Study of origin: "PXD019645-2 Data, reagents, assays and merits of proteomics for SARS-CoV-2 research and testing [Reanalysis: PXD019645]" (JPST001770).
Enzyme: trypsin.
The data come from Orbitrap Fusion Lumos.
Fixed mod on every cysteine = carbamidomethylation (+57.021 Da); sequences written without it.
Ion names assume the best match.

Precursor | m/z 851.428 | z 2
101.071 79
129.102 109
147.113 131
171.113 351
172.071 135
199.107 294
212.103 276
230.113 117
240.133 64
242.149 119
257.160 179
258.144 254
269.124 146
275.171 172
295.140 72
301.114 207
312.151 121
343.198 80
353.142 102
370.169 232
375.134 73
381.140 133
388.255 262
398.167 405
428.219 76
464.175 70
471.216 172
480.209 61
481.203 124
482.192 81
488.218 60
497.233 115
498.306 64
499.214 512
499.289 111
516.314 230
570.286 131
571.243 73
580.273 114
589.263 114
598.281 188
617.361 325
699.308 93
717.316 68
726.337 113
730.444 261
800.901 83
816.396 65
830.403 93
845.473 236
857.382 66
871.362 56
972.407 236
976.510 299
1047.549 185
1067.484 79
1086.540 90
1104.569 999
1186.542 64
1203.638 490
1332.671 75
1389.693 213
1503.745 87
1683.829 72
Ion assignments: 147.113 y(1); 275.171 y(2); 388.255 y(3); 516.314 y(4); 617.361 y(5); 730.444 y(6); 845.473 y(7); 976.510 y(8); 1047.549 y(9); 1104.569 y(10); 1203.638 y(11); 1332.671 y(12); 1389.693 y(13); 1503.745 y(14); 800.901 y(15)²⁺; 199.107 b(2); 370.169 b(4); 499.214 b(5); 598.281 b(6); 726.337 b(8); 857.382 b(9); 972.407 b(10); 1186.542 b(12); 129.102 y(1)-H2O; 257.160 y(2)-H2O; 258.144 y(2)-NH3; 498.306 y(4)-H2O; 499.289 y(4)-NH3; 295.140 b(3)-H2O; 353.142 b(4)-NH3; 481.203 b(5)-H2O; 482.192 b(5)-NH3; 580.273 b(6)-H2O; 1067.484 b(11)-H2O; 171.113 a(2); 471.216 a(5); 570.286 a(6); 172.071 internal NG; 212.103 internal PN; 230.113 internal TQ; 242.149 internal QL; 269.124 internal PNG; 301.114 internal NGE; 343.198 internal LTQ; 375.134 internal GAMD; 398.167 internal PNGE; 497.233 internal PNGEV; 101.071 immonium Q
Proposed peptide: TPNGEVGAMDLTQLQK
Confidence: firm
Close rivals: none in contention
Modifications: none
Calculated mass: 1700.8403 Da
Intensity explained: 88%
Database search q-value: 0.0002
Order not fixed by the main ion series: none